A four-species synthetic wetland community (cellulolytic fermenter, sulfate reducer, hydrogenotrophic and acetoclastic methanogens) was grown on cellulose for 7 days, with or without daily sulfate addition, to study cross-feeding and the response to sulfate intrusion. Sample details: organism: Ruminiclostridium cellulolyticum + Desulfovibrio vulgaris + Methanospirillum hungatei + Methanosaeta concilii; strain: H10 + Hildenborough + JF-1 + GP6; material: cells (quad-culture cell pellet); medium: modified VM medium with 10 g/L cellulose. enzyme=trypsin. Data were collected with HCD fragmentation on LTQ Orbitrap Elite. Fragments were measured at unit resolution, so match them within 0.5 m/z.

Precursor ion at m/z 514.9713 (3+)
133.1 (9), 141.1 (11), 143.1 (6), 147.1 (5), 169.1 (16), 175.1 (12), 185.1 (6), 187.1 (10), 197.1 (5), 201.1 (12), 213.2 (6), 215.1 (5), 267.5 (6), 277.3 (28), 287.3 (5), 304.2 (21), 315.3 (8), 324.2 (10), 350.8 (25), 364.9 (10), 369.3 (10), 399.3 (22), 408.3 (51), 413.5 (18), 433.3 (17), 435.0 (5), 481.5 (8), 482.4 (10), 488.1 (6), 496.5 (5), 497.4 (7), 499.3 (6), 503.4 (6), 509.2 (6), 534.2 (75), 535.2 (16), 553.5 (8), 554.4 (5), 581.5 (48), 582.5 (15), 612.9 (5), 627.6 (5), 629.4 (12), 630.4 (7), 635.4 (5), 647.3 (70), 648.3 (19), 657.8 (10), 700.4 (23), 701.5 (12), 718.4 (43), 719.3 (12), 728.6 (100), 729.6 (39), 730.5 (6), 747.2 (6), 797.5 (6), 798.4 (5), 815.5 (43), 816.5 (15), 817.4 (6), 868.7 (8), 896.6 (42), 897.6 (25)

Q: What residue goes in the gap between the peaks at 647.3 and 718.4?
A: Between the peaks lies a gap of 71.1, matching alanine (A), for which the residue mass is 71.0.

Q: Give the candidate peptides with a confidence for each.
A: VLRLVFPALTEER, probability 99%

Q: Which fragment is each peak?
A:
175.1  y1
213.2  b2
287.3  y2-NH3
304.2  y2
324.2  y5²⁺
350.8  y6-H2O²⁺
364.9  b6²⁺
369.3  b3
399.3  y7-H2O²⁺
408.3  y7²⁺
413.5  b7²⁺
433.3  y3
482.4  b4
496.5  b9-H2O²⁺
534.2  y4
535.2  y4+i
553.5  a5
581.5  b5
582.5  b5+i
629.4  y5-H2O
647.3  y5
648.3  y5+i
718.4  y6
719.3  y6+i
728.6  b6
729.6  b6+i
797.5  y7-H2O
815.5  y7
816.5  y7+i
896.6  b8
897.6  b8+i

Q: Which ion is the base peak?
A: The peak at m/z 728.6 is the ion b6, which here means the first 6 residues (VLRLVF), charge 1+.

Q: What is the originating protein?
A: Ribosome-recycling factor (frr, B8I6D5, Ruminiclostridium cellulolyticum), residues 97 to 109.